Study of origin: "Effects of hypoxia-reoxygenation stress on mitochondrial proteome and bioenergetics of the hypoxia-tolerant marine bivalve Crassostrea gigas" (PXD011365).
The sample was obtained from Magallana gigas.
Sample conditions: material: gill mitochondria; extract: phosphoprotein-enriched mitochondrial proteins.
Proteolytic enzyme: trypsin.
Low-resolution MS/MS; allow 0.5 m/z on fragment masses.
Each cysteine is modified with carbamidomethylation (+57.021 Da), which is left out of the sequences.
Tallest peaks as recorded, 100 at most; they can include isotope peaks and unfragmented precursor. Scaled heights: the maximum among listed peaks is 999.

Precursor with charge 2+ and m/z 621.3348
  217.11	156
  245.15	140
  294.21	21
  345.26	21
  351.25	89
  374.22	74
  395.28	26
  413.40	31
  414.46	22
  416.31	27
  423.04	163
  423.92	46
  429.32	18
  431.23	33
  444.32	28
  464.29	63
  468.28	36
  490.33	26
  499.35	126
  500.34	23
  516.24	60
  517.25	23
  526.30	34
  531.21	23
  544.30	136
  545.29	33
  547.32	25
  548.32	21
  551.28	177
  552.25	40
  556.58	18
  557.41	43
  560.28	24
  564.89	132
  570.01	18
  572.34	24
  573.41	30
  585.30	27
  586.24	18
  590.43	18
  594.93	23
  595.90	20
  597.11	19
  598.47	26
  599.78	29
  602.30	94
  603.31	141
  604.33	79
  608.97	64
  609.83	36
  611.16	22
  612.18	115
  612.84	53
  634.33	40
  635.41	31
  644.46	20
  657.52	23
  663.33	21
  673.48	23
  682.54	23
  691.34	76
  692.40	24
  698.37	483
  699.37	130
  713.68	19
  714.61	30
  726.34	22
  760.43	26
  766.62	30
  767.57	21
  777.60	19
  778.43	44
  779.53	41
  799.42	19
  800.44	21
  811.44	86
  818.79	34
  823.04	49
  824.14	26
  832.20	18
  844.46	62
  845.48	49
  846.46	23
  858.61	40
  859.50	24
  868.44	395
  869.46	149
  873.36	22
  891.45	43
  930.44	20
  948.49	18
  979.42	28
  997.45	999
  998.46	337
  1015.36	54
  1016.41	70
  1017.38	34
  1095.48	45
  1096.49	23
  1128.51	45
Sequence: LMEGLFSLGFK
Conf.: confident
Close rivals: nothing close
Mods: none
Monoisotopic mass: 1240.6526 Da
Error: +2.0 ppm
Matched intensity: 65%
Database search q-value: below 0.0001
Precursor neutral mass: 1240.655 Da
Stretches of unproven order: none
Fragment ions: 217.11 -> a2; 245.15 -> b2; 294.21 -> y2; 351.25 -> y3; 374.22 -> b3; 431.23 -> b4; 464.29 -> y4; 499.35 -> y9^2; 526.30 -> b5-H2O; 544.30 -> b5; 545.29 -> b5 13C; 551.28 -> y5; 552.25 -> y5 13C; 564.89 -> y10^2; 612.18 -> prec-H2O^2; 691.34 -> b6; 692.40 -> b6 13C; 698.37 -> y6; 699.37 -> y6 13C; 760.43 -> b7-H2O; 778.43 -> b7; 811.44 -> y7; 868.44 -> y8; 869.46 -> y8 13C; 873.36 -> b8-H2O; 891.45 -> b8; 930.44 -> b9-H2O; 948.49 -> b9; 997.45 -> y9; 998.46 -> y9 13C; 1095.48 -> b10; 1096.49 -> b10 13C; 1128.51 -> y10